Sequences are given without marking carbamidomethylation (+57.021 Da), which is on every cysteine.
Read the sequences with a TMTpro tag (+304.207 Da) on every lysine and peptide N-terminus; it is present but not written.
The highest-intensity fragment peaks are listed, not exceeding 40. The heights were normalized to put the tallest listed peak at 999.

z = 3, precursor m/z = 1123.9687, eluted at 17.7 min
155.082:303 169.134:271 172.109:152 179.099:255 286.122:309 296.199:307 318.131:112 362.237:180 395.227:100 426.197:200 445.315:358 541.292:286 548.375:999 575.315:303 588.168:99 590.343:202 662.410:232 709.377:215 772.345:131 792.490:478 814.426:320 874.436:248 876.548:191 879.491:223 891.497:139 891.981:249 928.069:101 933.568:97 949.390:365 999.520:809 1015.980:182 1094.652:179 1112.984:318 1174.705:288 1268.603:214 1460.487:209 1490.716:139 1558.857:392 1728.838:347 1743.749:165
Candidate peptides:
1. GIDPDSPLFQAILDNPVVQLGLTNPK: 90%
Modified residues: only the fixed ones | Chemical formula: C141[13C]14H251N33[15N]4O45 | Error: +0.1 ppm | Backbone bonds with an ion: 9 of 25 | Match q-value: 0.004 | Source protein: Ubiquitin-associated domain-containing protein 1 (UBAC1, Q9BSL1) | Order taken from the database: I2-D3, P4-I12, L13-D14, N15-V18, Q19-L20, L22-T23, P25-K26
Labelled peaks: 296.199 (int. PVV), 362.237 (b1), 426.197 (int. DNPV), 548.375 (y2), 590.343 (b3), 662.410 (y3), 792.490 (y12^2), 876.548 (y5), 933.568 (y6), 1174.705 (y8), 1558.857 (b12)

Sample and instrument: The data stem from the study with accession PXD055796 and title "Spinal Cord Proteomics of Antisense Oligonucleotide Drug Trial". The analysed material came from Homo sapiens. Recorded for this sample: run type: fraction series; material: spinal cord tissue; extract: high-pH reversed-phase peptide fraction; fraction: 25. The peptides result from digestion with trypsin. How were the spectra acquired? On Orbitrap Astral, using HCD.